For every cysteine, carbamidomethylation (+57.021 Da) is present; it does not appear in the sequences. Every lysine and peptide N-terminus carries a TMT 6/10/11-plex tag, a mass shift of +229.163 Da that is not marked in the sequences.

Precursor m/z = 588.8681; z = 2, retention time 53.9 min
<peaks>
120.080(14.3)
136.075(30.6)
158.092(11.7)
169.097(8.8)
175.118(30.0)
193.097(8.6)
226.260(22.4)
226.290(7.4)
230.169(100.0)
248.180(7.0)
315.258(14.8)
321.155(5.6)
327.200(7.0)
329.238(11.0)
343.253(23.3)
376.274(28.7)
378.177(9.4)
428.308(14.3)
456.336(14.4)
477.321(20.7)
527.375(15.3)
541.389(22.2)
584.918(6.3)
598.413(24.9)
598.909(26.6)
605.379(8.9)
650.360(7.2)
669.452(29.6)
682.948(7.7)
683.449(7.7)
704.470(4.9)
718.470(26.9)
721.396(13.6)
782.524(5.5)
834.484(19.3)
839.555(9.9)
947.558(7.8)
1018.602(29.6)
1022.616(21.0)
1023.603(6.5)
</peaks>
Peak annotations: y1 175.118, y6 650.360, y7 721.396, y8 834.484, b1 343.253, b2 456.336, b3 527.375, b4 598.413, b5 669.452, b6 782.524, b7 839.555, y1-NH3 158.092, y2-NH3 321.155, y3-NH3 378.177, a1 315.258, int LAAA 327.200, immonium Y 136.075, tag ion 230.169
Top candidate: LLAAALGYR
Estimated confidence: high
Mods: only the fixed ones
Chemical formula: C52[13C]4H94N13[15N]O13
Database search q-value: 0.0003
Protein's organism: Homo sapiens
Measured neutral mass: 1175.722 Da
Residues whose order the peaks leave open: none

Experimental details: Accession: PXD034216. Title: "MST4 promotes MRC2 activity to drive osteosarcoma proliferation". Source organism: Homo sapiens. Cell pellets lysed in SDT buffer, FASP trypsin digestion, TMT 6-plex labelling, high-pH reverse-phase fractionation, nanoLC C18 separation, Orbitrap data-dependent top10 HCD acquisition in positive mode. Proteolysis was carried out with trypsin. Peptides were fragmented with HCD and the spectra were recorded on Orbitrap Fusion.